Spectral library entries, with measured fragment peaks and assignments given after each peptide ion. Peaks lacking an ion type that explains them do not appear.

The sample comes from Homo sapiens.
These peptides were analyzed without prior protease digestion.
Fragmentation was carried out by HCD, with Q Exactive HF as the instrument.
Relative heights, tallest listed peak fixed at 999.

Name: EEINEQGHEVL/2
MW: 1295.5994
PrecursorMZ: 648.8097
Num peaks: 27
102.056 264 a1
110.072 128 H immonium
132.102 363 y1
195.088 132 int(GH)
228.135 245 int(IN)
231.098 601 a2
231.171 85 y2
241.082 449 b2-H2O
244.093 148 int(NE)
259.093 999 b2
324.131 245 int(GHE)
354.166 137 b3-H2O
357.177 83 int(EIN)
423.198 159 int(GHEV)
452.189 143 int(EQGH)
468.210 81 b4-H2O
497.272 126 y4
554.294 196 y5
597.252 104 b5-H2O
682.354 84 y6
793.384 89 y7-H2O
811.393 96 y7
907.426 136 y8-H2O
908.416 91 y8-NH3
925.440 291 y8
1038.525 135 y9
1048.434 107 b9-H2O
Assignment confidence: very high